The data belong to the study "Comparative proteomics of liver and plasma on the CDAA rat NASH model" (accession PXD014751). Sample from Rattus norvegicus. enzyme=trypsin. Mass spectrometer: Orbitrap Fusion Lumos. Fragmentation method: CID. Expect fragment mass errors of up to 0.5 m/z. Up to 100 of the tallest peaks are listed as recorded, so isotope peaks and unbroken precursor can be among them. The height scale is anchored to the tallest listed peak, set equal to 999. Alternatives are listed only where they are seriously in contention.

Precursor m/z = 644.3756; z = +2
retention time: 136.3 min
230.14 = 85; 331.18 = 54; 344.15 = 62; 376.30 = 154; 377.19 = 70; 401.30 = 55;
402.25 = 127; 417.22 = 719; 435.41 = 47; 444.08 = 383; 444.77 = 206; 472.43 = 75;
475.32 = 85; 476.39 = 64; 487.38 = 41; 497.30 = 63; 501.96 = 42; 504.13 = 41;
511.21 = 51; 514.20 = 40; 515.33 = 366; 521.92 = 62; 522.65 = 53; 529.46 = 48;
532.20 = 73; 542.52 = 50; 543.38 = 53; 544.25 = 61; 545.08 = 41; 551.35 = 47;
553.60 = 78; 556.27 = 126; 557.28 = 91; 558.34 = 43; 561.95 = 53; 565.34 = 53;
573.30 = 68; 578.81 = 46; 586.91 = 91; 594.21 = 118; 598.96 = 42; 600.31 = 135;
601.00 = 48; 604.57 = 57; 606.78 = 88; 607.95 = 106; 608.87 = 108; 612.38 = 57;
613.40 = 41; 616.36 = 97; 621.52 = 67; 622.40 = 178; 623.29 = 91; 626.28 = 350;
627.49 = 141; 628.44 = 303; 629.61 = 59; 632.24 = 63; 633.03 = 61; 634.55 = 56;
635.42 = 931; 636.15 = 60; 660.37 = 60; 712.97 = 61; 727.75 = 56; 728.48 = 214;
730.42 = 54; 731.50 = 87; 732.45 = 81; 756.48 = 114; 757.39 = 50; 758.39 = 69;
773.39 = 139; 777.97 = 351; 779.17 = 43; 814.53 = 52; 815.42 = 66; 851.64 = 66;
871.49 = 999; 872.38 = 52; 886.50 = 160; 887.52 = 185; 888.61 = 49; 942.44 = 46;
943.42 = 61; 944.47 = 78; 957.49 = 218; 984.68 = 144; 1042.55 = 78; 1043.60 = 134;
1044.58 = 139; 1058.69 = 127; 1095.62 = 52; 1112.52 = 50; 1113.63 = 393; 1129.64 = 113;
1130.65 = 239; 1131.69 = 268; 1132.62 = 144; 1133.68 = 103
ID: (tmt)-TALIQDIER
Match confidence: 99%
Other contenders: -
Elemental formula: C53[13C]4H99N14[15N]O18 | Theoretical neutral mass: 1286.7397 Da | Intensity explained: 46% | Backbone bonds with an ion: 8 of 8 | Organism: Rattus norvegicus | Observed mass: 1286.737 Da
Fragment matches: 871.49 = b6 | 635.42 = precursor-H2O++ | 417.22 = y3 | 1113.63 = b8 | 444.08 = y7++ | 515.33 = b3 | 628.44 = b4 | 957.49 = y8 | 728.48 = a5 | 886.50 = y7 | 984.68 = b7 | 773.39 = y6 | 402.25 = b2 | 756.48 = b5 | 532.20 = y4 | 497.30 = b3-H2O | 660.37 = y5 | 629.61 = b4 isotope | 331.18 = b1 | 872.38 = b6 isotope | 1095.62 = b8-H2O | 757.39 = b5 isotope | 487.38 = a3 | 514.20 = y4-H2O